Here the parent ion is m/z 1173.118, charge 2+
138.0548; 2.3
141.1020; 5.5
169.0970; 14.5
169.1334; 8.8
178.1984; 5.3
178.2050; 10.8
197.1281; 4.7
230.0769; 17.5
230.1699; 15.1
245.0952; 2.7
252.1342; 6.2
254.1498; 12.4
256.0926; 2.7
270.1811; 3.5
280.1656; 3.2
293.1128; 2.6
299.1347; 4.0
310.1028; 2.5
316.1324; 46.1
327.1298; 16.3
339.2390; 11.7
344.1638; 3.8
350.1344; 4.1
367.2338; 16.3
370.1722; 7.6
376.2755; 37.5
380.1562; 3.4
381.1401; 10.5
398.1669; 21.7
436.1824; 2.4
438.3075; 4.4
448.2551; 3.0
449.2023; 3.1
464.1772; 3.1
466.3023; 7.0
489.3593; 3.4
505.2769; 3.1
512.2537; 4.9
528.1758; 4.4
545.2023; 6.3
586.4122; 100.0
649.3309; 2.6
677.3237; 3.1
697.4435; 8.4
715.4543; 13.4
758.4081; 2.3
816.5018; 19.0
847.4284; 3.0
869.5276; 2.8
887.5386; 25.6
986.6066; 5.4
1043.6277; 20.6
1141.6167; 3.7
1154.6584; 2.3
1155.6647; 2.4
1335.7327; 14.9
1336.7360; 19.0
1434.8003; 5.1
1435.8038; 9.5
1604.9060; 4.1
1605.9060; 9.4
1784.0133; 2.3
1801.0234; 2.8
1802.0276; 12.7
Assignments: y1 = 376.2755, y2 = 489.3593, y3 = 586.4122, y4 = 715.4543, y5 = 816.5018, y6 = 887.5386, y7 = 986.6066, y8 = 1043.6277, y10 = 1335.7327, y11 = 1434.8003, y13 = 1604.9060, y15 = 1801.0234, b2 = 230.0769, b3 = 327.1298, b4 = 398.1669, b5 = 545.2023, y4-H2O = 697.4435, y6-H2O = 869.5276, y9-H2O = 1154.6584, y15-NH3 = 1784.0133, b3-NH3 = 310.1028, b4-H2O = 380.1562, b4-NH3 = 381.1401, b5-NH3 = 528.1758, b7-CH4SO = 677.3237, b9-CH4SO = 847.4284, a3 = 299.1347, a4 = 370.1722, int. PA-CO = 141.1020, int. PA = 169.0970, int. PV-CO = 169.1334, int. PV = 197.1281, int. M(ox)P = 245.0952, int. PVG = 254.1498, int. VGL = 270.1811, int. YE = 293.1128, int. PAM(ox) = 316.1324, int. M(ox)PV = 344.1638, int. YEG = 350.1344, int. PVGL = 367.2338, int. VYEG = 449.2023, int. PVGLV = 466.3023, int. PAM(ox)PV = 512.2537, whole tag = 230.1699, y9-H2O isotope = 1155.6647, y10 isotope = 1336.7360
ID: DNPAM(ox)PVGLVYEGVATEPLK(tmt) (almost certain, 99%)
Chemical formula: C102[13C]4H170N23[15N]O33S | Matched intensity: 85% | Bond coverage: 15 of 19 | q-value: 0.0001 | Source protein: Indoleamine 2,3-dioxygenase 2 (Ido2, Q8R0V5) | Stretches of unproven order: D1-N2, P6-V7, G8-L9, Y11-E12

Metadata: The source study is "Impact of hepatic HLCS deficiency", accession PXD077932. Species sampled: Mus musculus. Liver lysed in 8 M urea/TEAB, digested with LysC and trypsin, TMT 10-plex labelled, basic pH reverse-phase fractionation into 24 fractions, each run 2 h on Easy nLC 1200 with Orbitrap Fusion Lumos, HCD MS2. Digest: trypsin. Tandem mass spectra were obtained on Orbitrap Fusion Lumos by means of HCD fragmentation.